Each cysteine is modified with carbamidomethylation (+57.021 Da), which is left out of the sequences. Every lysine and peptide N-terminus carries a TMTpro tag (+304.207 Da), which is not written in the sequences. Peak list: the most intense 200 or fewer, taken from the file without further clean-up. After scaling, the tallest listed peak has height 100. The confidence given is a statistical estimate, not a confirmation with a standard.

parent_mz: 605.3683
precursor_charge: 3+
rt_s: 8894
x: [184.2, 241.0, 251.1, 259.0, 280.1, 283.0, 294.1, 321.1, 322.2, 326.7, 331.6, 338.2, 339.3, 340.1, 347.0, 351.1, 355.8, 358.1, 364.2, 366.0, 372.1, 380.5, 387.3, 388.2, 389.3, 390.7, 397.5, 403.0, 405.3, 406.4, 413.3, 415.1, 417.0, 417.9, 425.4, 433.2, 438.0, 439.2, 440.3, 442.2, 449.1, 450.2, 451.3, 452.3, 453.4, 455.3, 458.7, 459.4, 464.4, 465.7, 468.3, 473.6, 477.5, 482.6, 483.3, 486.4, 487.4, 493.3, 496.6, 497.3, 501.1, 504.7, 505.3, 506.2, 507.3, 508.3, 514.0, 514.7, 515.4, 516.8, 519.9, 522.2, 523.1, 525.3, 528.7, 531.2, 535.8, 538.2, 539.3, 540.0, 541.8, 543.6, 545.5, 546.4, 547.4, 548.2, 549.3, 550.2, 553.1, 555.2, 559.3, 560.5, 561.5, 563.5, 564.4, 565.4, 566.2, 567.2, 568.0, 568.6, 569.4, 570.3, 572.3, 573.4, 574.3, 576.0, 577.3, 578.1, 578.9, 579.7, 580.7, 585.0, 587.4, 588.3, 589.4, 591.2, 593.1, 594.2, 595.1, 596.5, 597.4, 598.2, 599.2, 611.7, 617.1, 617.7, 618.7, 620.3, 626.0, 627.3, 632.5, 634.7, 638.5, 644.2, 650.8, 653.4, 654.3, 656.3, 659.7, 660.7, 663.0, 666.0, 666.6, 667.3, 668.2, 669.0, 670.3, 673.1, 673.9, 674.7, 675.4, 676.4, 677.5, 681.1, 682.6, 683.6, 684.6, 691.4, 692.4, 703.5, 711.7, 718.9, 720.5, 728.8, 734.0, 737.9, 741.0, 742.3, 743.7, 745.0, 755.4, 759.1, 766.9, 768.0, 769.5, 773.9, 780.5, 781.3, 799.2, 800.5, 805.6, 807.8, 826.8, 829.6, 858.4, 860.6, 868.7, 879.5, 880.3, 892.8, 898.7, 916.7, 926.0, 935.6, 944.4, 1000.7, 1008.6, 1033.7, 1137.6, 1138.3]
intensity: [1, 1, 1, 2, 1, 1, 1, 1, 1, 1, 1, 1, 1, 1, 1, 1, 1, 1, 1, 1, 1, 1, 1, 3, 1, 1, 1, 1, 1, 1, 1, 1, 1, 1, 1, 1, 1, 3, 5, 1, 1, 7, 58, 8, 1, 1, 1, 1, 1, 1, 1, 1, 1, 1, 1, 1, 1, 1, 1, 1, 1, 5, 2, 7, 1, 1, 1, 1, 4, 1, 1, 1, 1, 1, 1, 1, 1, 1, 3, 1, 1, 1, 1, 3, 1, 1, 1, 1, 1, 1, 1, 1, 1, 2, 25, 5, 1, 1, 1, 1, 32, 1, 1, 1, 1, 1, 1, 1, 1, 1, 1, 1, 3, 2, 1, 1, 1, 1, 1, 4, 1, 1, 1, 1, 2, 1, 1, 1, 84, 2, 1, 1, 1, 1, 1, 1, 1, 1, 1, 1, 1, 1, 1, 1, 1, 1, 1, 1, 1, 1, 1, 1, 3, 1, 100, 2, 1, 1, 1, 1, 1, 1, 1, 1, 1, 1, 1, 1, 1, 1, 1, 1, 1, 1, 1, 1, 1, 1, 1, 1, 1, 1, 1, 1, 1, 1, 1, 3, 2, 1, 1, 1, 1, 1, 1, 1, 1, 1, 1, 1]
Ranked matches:
  FSQLVEELLK (very strong)
Molecular formula: C72[13C]14H142N14[15N]4O23 | Share of listed intensity explained: 69% | Bond coverage: 6 of 9 | Observed mass: 1813.083 Da
Labelled peaks: 451.3 y_1, 564.4 y_2, 677.5 y_3, 539.3 b_2, 879.5 b_5, 440.3 b_5 2+, 504.7 b_6 2+, 569.4 b_7 2+, 626.0 b_8 2+, 682.6 b_9 2+, 546.4 y_2-H2O, 617.1 b_8-H2O 2+, 547.4 y_2-H2O 13C, 880.3 b_5 13C

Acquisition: Sample organism: Homo sapiens. Sample details: strain: HEK293A; material: cells; extract: streptavidin pulldown of biotinylated proteins; multiplexed conditions: Galphaq(Q209L)-TurboID, Galphaq(wild type)-TurboID, TurboID-CaaX control. Cleavage enzyme: trypsin. Instrument = Orbitrap Fusion; fragmentation = CID. Fragment masses are of low resolution, good to about 0.5 m/z.